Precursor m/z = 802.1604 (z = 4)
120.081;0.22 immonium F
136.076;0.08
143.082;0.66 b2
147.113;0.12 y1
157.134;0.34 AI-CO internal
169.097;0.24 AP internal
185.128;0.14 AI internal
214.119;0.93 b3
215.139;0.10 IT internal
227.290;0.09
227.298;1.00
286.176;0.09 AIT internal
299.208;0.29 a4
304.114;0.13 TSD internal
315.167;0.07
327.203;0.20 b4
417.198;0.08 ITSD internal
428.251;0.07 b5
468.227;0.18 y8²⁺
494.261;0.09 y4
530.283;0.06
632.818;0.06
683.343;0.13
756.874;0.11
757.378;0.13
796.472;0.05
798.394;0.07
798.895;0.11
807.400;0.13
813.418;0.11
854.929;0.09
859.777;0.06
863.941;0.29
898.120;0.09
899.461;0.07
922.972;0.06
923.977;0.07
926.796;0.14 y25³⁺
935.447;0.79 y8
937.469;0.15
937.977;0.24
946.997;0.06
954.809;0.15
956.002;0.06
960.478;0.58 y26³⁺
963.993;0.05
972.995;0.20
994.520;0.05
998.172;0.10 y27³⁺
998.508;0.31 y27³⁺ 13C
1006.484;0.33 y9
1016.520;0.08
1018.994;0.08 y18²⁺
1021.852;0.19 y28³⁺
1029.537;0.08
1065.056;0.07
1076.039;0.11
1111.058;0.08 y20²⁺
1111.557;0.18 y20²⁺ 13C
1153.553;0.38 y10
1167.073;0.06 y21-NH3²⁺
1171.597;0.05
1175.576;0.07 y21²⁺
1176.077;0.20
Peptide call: AAAITSDILEALGRDGHFTLFAPTNEAFEK
Est. probability: 90%
Modified residues: none
Theoretical neutral mass: 3204.6091 Da
Explained intensity: 62%
Cleavages seen: 12 of 29
Protein: Periostin (POSTN, Q15063)
Location: 252-281
Residues whose order the peaks leave open: S6-L9, A11-L12, G13-L20, P23-E26, A27-E29

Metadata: Species: Homo sapiens. The enzyme used for digestion was trypsin. Run on Orbitrap Exploris 480, fragmented with HCD.